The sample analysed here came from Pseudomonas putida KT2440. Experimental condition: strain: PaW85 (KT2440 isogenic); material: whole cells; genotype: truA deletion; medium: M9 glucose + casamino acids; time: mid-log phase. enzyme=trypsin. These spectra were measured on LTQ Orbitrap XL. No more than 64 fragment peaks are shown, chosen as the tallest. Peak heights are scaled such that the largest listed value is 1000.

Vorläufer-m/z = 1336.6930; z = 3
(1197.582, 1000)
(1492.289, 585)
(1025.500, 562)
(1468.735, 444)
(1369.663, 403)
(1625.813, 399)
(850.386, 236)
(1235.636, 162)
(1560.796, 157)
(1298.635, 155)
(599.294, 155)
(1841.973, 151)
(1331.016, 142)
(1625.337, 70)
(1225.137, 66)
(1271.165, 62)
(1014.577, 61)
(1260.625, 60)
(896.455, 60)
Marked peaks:
850.386 → y8
1197.582 → y11 +PHI
599.294 → y11(2+)
1298.635 → y12 +T
1369.663 → y13 +A
1468.735 → y14 +V
1492.289 → y28(2+)
1625.337 → y30(2+) +HE
896.455 → b9
1025.500 → b10 +E
1235.636 → b12 +PL
1560.796 → b15 +PID
1331.016 → precursor-17(3+)
Best candidate: GAGLDVFVHEPLPIDSPLLQLDNVVATPHIGSATEETR
Certainty: fairly confident
Also possible: none found
Elemental formula: C178H283N47O58; Explained intensity: 84%; Cleavages seen: 10 of 37; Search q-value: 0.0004; From protein: Phosphonate dehydrogenase (ptxD, Q88HI1); Location: 257-294; Neutral mass: 4007.057 Da; Residues whose order the peaks leave open: G1-V8, P11-L12, P13-D15, S16-V24, P28-I30, G31-R38